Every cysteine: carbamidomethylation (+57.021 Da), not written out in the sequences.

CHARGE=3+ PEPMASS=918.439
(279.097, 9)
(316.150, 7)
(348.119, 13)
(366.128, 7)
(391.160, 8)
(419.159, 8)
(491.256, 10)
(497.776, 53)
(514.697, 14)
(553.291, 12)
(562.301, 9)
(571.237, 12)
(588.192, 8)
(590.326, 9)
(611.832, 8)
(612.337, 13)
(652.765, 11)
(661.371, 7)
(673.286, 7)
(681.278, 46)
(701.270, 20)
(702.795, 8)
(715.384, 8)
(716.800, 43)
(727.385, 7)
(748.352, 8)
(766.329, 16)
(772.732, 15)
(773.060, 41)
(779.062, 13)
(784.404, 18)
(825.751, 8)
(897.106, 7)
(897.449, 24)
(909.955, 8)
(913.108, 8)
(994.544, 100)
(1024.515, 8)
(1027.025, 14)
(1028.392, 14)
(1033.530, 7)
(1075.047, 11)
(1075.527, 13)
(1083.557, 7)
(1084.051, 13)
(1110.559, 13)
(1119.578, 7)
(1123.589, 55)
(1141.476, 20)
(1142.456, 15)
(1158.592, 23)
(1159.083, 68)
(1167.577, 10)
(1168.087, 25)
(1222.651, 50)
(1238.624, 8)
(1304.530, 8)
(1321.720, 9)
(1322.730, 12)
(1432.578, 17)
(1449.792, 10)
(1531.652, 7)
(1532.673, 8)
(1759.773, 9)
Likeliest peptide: MM(ox)GHDLPDDLYGAVVEPLGHVSAASR
P(correct): 55%
Not ruled out: M(ox)MGHDLPDDLYGAVVEPLGHVSAASR [45%]
Too few site-determining ions to place the modification firmly.
Source protein: histidine kinase (MXAN_0612, Q1DEP3); Residues: 182-207; Species: Myxococcus xanthus; Neutral mass: 2752.295 Da
Annotated peaks, taking the likeliest candidate: 994.544 = y10, 1123.589 = y11, 497.776 = y10 2+, 1222.651 = y12, 681.278 = b12 2+, 716.800 = b13 2+, 1141.476 = b10, 701.270 = b6, 784.404 = y8, 1432.578 = b13, 766.329 = b14 2+, 1027.025 = y20 2+, 1028.392 = b9, 514.697 = b9 2+, 1084.051 = y21 2+ isotope, 571.237 = b10 2+, 553.291 = y11-H2O 2+, 1322.730 = y13 isotope, 652.765 = b11 2+, 1075.047 = y21-NH3 2+, 491.256 = y5, 1449.792 = y15, 562.301 = y11 2+, 1321.720 = y13, 1759.773 = b16, 590.326 = y6, 611.832 = y12 2+, 1304.530 = b11, 588.192 = b5, 825.751 = y24 3+, 727.385 = y7, 661.371 = y13 2+, 897.106 = precursor-CH4SO 3+, 1083.557 = y21 2+, 1531.652 = b14

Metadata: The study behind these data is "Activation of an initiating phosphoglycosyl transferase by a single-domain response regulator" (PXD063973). Organism: Myxococcus xanthus DK 1622. The protease here was trypsin. Spectra were recorded on Orbitrap Exploris 480 using HCD fragmentation.